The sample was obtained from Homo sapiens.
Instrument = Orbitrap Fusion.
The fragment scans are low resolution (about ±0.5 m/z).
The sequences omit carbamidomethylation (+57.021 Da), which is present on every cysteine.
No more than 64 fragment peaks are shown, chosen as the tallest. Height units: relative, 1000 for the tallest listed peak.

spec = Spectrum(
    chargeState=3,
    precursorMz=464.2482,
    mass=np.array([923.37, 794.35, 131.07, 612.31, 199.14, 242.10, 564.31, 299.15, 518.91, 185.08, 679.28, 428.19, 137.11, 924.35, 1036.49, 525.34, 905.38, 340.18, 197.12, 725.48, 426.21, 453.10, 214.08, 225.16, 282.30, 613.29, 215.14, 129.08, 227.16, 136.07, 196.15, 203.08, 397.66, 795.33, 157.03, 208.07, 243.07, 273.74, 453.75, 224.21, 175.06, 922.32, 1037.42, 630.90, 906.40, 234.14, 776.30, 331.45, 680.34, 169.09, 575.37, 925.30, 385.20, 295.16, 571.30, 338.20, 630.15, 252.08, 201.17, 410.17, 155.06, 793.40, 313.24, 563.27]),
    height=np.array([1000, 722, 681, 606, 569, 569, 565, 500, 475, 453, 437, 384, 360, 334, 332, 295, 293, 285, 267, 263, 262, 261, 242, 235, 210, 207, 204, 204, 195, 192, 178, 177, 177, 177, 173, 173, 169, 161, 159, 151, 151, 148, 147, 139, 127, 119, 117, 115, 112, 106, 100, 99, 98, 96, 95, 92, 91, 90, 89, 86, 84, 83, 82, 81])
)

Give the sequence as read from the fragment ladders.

At charge 3+, a precursor m/z of 464.2482 gives a neutral mass of 1389.723 Da.

y series | from C-terminus | start H2O + H+ (19.018):
y? 185.08: +166.06 = an unread stretch
y? 299.15: +114.07 = N
y? 428.19: +129.04 = E
y? 564.31: +136.12 = an unread stretch
y? 679.28: +114.97 = D
y? 794.35: +115.07 = D
y? 923.37: +129.02 = E
y? 1036.49: +113.12 = L/I
Whole peptide (MH+) minus the last y ion: 354.24 = an unread stretch

Partial sequence: [gap 354.24]LEDD[gap 136.12]EN[gap 166.06]. Leu and Ile weigh the same, so both are written L.

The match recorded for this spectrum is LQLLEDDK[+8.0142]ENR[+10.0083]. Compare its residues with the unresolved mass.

Gap 354.24 -> LQL (354.227)
Gap 136.12 -> K[+8.0142] (136.109)
Gap 166.06 -> R[+10.0083] (166.109)
The peptide's calculated mass is 1389.722 Da.

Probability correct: 0.99
Assignments: 923.37 [y7] | 794.35 [y6] | 242.10 [b2] | 564.31 [y4] | 299.15 [y2] | 518.91 [y8++] | 185.08 [y1] | 679.28 [y5] | 428.19 [y3] | 924.35 [y7 13C] | 1036.49 [y8] | 340.18 [y5++] | 397.66 [y6++] | 795.33 [y6 13C] | 1037.42 [y8 13C] | 680.34 [y5 13C] | 575.37 [y9++] | 338.20 [b3-NH3] | 410.17 [y3-H2O]